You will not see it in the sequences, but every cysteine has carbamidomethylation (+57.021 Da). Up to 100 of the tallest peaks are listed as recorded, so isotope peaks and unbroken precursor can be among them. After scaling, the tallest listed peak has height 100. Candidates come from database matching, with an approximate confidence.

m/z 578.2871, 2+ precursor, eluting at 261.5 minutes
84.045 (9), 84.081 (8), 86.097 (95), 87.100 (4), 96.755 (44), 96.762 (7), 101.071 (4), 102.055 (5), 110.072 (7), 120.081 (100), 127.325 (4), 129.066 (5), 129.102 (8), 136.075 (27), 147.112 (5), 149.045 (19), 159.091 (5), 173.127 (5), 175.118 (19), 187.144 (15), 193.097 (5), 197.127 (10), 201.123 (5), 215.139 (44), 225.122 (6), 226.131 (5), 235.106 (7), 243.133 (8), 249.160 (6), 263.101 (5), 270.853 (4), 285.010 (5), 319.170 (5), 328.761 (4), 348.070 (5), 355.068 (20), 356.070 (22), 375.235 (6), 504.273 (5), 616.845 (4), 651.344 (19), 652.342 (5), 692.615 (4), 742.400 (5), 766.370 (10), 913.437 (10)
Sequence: ELFDFESIR (secure)
Mods: none | Formula: C53H78N12O17 | Error: -1.0 ppm | Explained intensity: 58% | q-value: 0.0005 | From protein: phosphoglucomutase (alpha-D-glucose-1,6-bisphosphate-dependent) (TRIADDRAFT_29275, B3S4S6) | Position in protein: 198-206 | Measured neutral mass: 1154.560 Da | Order taken from the database: E1-L2, S7-I8
Ions assigned:
84.05 imm. E-H2O
86.10 imm. L/I
87.10 imm. L/I isotope
102.06 a1
120.08 imm. F
173.13 internal-SI-CO
175.12 y1
201.12 internal-SI
215.14 a2
225.12 b2-H2O
235.11 internal-FD-CO
243.13 b2
263.10 internal-FD
375.24 y3
504.27 y4
651.34 y5
652.34 y5 isotope
766.37 y6
913.44 y7

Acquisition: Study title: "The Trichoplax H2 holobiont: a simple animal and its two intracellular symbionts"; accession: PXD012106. This sample is of Trichoplax sp. H2 origin. Recorded for this sample: material: whole animals. Peptides were produced with trypsin as the protease. Spectra were recorded on Q Exactive using HCD fragmentation.